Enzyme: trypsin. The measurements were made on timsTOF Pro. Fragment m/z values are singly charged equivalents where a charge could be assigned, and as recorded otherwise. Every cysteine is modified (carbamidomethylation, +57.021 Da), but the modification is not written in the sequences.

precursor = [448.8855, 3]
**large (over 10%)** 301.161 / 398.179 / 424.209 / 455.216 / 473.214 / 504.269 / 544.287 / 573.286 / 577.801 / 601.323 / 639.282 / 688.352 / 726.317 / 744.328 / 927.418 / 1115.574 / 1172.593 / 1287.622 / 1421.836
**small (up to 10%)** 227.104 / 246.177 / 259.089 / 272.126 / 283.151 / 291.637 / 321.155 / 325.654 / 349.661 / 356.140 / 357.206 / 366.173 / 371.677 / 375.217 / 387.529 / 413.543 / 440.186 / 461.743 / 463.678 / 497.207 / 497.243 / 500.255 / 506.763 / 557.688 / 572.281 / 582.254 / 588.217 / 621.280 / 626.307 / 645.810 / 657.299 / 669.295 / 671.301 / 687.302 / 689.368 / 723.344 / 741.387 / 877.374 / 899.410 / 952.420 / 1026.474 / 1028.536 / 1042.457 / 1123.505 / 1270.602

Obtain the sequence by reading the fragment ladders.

For the precursor at m/z 448.8855 in charge state 3+, the neutral mass is 1343.635 Da.

y series, read from the C-terminus, starting from water plus a proton (19.018):
y2 246.177: +227.159 = a gap that fits K + V (order open)
y3 375.217: +129.040 = E
y4 504.269: +129.052 = E
y5 601.323: +97.054 = P
y6 688.352: +87.029 = S
y? 1028.536: +340.184 = an open gap
y? 1115.574: +87.038 = S
y? 1172.593: +57.019 = G
y? 1287.622: +115.029 = a gap consistent with D
Beyond the last y ion, up to the whole peptide (MH+): 57.02 = G

From the N-terminus, the b series, with one proton (1.007) as its origin:
b? 473.214: +472.207 = an open gap
b? 657.299: +184.085 = a gap that fits P + S (order open)
b? 744.328: +87.029 = S

Between the cleavages of b 473.214 and y 1028.536, by the precursor mass: 156.10 = R

Reading, N- to C-terminus: G[115.029]GSR[184.085]SPEE[227.159] (unresolved stretches are given as masses).

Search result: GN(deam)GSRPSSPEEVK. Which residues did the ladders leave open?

115.029 = N(deam) (calculated 115.027)
184.085 = PS (calculated 184.085)
227.159 = VK (calculated 227.163)
Peptide mass: 1343.632 Da (calculated).

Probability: 95%
Peak assignments: 227.104 int PE, 246.177 y_2, 272.126 int PSS, 301.161 y_5^2, 375.217 y_3, 455.216 int PEEV, 473.214 b_5, 504.269 y_4, 577.801 y_11-18^2, 601.323 y_5, 639.282 b_7-18, 657.299 b_7, 688.352 y_6, 726.317 b_8-18, 744.328 b_8, 952.420 b_10-18, 1028.536 y_9, 1115.574 y_10, 1172.593 y_11, 1270.602 y_12-17, 1287.622 y_12